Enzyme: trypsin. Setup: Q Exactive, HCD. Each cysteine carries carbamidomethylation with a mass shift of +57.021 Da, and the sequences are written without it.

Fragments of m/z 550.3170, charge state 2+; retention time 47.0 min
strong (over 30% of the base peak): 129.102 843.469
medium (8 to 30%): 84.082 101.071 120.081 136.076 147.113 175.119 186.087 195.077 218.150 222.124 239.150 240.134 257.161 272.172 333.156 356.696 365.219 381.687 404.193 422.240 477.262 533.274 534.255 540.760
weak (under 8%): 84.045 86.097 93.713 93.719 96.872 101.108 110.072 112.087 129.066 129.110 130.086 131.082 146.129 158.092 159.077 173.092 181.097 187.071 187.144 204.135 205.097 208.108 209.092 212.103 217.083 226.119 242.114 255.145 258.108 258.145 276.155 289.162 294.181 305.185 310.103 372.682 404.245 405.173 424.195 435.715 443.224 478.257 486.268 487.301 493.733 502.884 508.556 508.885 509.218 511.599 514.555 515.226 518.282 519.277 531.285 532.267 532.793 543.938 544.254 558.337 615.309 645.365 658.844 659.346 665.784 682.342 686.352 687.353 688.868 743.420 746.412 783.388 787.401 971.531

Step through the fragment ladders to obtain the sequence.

Precursor m/z 550.3170, charge 2+, neutral mass 1098.619 Da.

y ladder as read from the C-terminus, with water plus a proton (19.018) as the base:
y1 175.119: +156.101 = R
y? 487.301: +312.182 = an unassigned stretch
y? 558.337: +71.036 = A
y? 645.365: +87.028 = S
y? 746.412: +101.047 = T
y? 843.469: +97.057 = P
y? 971.531: +128.062 = Q
Delta mass, final y ion to intact peptide (MH+): 128.10 = K

These singly charged ions give only part of the sequence: KQPTSA<gap 312.182>R.

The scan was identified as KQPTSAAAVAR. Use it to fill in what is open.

312.182 = AAVA (calculated 312.180)
Peptide mass: 1098.615 Da (calculated).

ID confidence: high
Peak labels:
84.045	imm. Q-NH3
84.082	imm. K-NH3
101.071	imm. Q
101.108	a1
112.087	imm. R-NH3
158.092	y1-NH3
175.119	y1
239.150	b2-H2O
240.134	b2-NH3
257.161	b2
422.240	y9++
477.262	y10-H2O++
486.268	y10++
487.301	y5
558.337	y6
645.365	y7
746.412	y8
843.469	y9
971.531	y10